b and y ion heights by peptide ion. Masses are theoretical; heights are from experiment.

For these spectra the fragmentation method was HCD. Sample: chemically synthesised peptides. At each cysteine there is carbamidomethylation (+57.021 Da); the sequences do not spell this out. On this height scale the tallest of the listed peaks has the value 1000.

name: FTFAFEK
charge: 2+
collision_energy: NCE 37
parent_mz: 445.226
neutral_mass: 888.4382
mzs: [147.113,249.123,276.155,396.192,423.224,467.229,494.261,641.329,742.377]
intensities: [620,1000,690,20,920,120,780,600,330]
ion: ["y1","b2","y2","b3","y3","b4","y4","y5","y6"]

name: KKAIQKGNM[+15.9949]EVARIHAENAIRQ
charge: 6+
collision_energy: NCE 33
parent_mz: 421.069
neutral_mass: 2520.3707
mzs: [129.102,147.076,208.634,244.153,257.197,303.178,328.234,377.750,382.210,415.232,416.262,487.299,490.945,508.289,526.286,528.640,572.811,574.326,598.005,601.342,622.345,639.855,641.019,679.034,730.384,792.441,801.421]
intensities: [730,200,20,20,50,1000,20,10,30,40,590,220,90,20,40,40,30,110,30,130,20,20,20,20,20,10,10]
ion: ["b2++","y1","y3++","y4++","b2","y2","b3","b7++","b10+++","b11+++","y3","y4","b13+++","b9++","y9++","b14+++","b10++","b15+++","b16+++","y5","b11++","y11++","b17+++","b18+++","y6","b21+++","y7"]

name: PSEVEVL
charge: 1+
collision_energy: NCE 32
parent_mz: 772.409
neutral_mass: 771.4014
mzs: [132.102,185.092,231.170,314.135,413.203,542.246,641.314]
intensities: [20,160,50,1000,650,870,230]
ion: ["y1","b2","y2","b3","b4","b5","b6"]